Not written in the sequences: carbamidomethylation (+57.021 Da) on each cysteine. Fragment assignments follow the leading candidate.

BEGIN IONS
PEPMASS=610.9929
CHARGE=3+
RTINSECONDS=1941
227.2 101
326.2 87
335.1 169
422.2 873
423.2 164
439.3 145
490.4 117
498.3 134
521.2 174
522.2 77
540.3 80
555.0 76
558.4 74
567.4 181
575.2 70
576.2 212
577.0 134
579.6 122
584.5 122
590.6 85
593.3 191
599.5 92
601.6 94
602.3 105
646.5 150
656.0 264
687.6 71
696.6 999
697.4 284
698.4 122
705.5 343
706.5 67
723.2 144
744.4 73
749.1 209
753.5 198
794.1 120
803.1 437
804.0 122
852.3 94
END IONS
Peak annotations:
  227.2 b_2
  326.2 b_3
  335.1 y_2
  422.2 y_3
  423.2 y_3+i
  439.3 b_4
  490.4 b_10²⁺
  521.2 y_4
  522.2 y_4+i
  540.3 b_5
  555.0 b_11²⁺
  558.4 y_10-H2O²⁺
  567.4 y_10²⁺
  593.3 b_6-H2O
  646.5 y_12²⁺
  656.0 b_13²⁺
  696.6 b_14-H2O²⁺ or y_13²⁺
  705.5 b_14²⁺
  723.2 y_6
  744.4 y_14-H2O²⁺
  749.1 b_15²⁺
  753.5 y_14²⁺
  794.1 y_15-H2O²⁺
  803.1 y_15²⁺
  852.3 y_7
Assignment: ILVITASPLAEDSVSCR
Estimated confidence: 99%
PTMs: only the fixed ones; Molecular formula: C78H135N21O27S; Theoretical neutral mass: 1829.9557 Da; Precursor error: +0.6 ppm; Matched intensity: 75%; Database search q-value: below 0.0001; Protein match: FMN dependent NADH:quinone oxidoreductase (azoR, A0AAC9QUK1); Residues the ladder does not order: A6-S7, P8-A10, D12-S13, C16-R17

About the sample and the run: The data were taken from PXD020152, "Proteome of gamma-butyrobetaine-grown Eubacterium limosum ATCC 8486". Sample: Eubacterium limosum. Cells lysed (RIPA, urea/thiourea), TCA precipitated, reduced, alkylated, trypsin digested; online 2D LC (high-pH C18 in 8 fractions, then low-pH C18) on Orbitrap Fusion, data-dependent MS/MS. Sample conditions: strain: ATCC 8486; genome: CP019962.1; material: cells; treatment: gamma-butyrobetaine as growth substrate; dose: 50 mM; medium: defined anaerobic low salt medium. Proteins were digested with trypsin. Mass spectrometer: Orbitrap Fusion. Fragment m/z values are accurate only to about 0.5.